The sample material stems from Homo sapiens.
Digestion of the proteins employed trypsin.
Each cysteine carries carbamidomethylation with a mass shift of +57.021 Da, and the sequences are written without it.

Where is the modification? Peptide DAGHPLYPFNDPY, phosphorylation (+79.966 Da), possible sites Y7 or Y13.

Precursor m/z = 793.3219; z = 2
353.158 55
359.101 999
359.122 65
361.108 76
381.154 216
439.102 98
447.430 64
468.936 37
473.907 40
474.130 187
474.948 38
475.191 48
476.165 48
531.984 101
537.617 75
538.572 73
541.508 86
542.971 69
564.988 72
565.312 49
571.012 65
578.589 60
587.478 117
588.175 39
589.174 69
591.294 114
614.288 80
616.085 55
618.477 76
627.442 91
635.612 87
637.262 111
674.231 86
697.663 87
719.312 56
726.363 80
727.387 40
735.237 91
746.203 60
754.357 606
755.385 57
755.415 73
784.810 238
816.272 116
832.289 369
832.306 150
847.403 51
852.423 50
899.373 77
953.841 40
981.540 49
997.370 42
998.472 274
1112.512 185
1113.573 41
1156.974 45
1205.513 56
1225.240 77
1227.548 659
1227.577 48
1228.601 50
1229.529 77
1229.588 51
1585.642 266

DAGHPLYPFNDPY[+79.9663], modified at Y13. The evidence from y2 at 359.101, b7 at 754.357 and b11 at 1227.548 fits Y13 and not Y7.

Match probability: 99%
Assignments: 353.16 a4 | 359.10 y2 | 381.15 b4 | 474.13 y3 | 588.18 y4 | 591.29 b6 | 726.36 a7 | 735.24 y5 | 754.36 b7 | 784.81 parent-17^2+ | 832.29 y6 | 998.47 b9 | 1112.51 b10 | 1205.51 y9 | 1227.55 b11 | 1585.64 parent